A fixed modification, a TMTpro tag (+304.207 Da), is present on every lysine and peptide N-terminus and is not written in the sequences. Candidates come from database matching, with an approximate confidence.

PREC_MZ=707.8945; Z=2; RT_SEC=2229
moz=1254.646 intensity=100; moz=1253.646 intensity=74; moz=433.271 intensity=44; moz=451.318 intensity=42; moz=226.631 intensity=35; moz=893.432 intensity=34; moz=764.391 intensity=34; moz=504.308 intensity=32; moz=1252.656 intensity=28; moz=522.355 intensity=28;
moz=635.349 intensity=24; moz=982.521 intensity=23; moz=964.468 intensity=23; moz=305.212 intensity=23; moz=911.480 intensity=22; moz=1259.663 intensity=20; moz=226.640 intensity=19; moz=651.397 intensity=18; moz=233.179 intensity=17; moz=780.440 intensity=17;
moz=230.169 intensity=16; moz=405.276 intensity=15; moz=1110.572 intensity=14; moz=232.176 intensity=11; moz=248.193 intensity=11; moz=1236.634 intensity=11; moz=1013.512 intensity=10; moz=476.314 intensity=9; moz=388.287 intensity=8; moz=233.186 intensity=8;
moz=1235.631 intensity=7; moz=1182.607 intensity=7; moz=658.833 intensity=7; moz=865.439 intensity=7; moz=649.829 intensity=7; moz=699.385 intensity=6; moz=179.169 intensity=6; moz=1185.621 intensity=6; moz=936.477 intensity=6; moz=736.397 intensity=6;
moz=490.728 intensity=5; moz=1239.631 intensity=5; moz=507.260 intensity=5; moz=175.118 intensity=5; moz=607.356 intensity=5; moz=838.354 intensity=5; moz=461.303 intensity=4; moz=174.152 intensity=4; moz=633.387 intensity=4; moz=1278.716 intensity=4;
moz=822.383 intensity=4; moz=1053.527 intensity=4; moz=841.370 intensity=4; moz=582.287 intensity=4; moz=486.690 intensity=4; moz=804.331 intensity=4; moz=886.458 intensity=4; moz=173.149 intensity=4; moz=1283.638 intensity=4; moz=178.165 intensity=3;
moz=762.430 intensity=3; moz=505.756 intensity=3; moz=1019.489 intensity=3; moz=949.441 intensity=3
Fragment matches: 305.21 = whole tag; 405.28 = a1; 433.27 = b1; 451.32 = y1; 476.31 = a2; 504.31 = b2; 522.36 = y2; 607.36 = a3; 633.39 = y3-H2O; 635.35 = b3; 651.40 = y3; 699.39 = precursor-NH3(2+); 736.40 = a4; 762.43 = y4-H2O; 764.39 = b4; 780.44 = y4; 865.44 = a5; 893.43 = b5; 911.48 = y5; 936.48 = a6; 964.47 = b6; 982.52 = y6
Best candidate: QAMEEAK
Confidence in the match: 99%
Mods: only the fixed ones
Elemental formula: C48[13C]14H105N11[15N]4O19S
Precursor mass error: -2.7 ppm
Cleavages seen: 6 of 6
From protein: Nebulin (Neb, A0A571BF58)
Precursor neutral mass: 1413.774 Da

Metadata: The specimen is from Mus musculus. Conditions of this sample: run type: fraction series; material: soleus muscle; fraction: 54. Digestion was done with trypsin. Instrument: Orbitrap Exploris 480 (fragmentation by HCD).